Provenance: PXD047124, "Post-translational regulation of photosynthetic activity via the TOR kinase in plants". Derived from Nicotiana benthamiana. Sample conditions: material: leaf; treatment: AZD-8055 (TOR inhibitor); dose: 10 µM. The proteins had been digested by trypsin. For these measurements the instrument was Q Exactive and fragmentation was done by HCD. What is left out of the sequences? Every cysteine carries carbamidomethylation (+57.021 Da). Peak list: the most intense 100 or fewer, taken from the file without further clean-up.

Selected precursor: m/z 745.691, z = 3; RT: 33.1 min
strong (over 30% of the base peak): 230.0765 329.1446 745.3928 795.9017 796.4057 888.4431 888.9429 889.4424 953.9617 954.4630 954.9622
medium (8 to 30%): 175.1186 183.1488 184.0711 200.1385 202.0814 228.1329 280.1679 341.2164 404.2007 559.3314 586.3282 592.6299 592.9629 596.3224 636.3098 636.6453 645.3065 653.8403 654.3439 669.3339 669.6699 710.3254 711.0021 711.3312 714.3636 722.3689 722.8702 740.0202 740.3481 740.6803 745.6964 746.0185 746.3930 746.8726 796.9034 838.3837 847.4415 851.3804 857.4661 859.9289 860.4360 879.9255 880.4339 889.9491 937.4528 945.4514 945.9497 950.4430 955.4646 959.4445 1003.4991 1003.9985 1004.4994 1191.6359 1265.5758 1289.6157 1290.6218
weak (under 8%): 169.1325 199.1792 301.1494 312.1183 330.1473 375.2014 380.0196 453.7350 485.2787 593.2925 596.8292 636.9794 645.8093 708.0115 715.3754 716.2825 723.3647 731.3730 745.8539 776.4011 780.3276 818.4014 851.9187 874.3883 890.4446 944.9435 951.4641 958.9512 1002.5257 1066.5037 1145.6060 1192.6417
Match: NDVMGQFHDALYLGDVRER - secure, 99%
Theoretical neutral mass: 2234.0539 Da
Backbone bonds with an ion: 11 of 18
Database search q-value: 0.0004
Assigned peaks:
y1 175.1186
y4 559.3314
y4(2+) 280.1679
y6 731.3730
y10 1191.6359
y10(2+) 596.3224
y11(2+) 653.8403
y12(2+) 722.3689
y13(2+) 795.9017
y14(2+) 859.9289
y15(2+) 888.4431
y16(2+) 953.9617
y16(3+) 636.3098
y17(2+) 1003.4991
y17(3+) 669.3339
b2 230.0765
b3 329.1446
y15-NH3(2+) 879.9255
y16-NH3(2+) 945.4514
b3-NH3 312.1183
a2 202.0814
a3 301.1494
prec-NH3(3+) 740.0202
b3 isotope 330.1473
y10(2+) isotope 596.8292
y16(3+) isotope 636.6453
y16(3+) 2nd isotope 636.9794
y11(2+) isotope 654.3439
y17(3+) isotope 669.6699
y12(2+) isotope 722.8702
prec-NH3(3+) isotope 740.3481
prec-NH3(3+) 2nd isotope 740.6803
y13(2+) isotope 796.4057
y13(2+) 2nd isotope 796.9034
y14(2+) isotope 860.4360
y15-NH3(2+) isotope 880.4339
y15(2+) isotope 888.9429
y15(2+) 2nd isotope 889.4424
y15(2+) 3rd isotope 889.9491
y16-NH3(2+) isotope 945.9497
y16(2+) isotope 954.4630
y16(2+) 2nd isotope 954.9622
y16(2+) 3rd isotope 955.4646
y17(2+) isotope 1003.9985
y17(2+) 2nd isotope 1004.4994
y10 isotope 1192.6417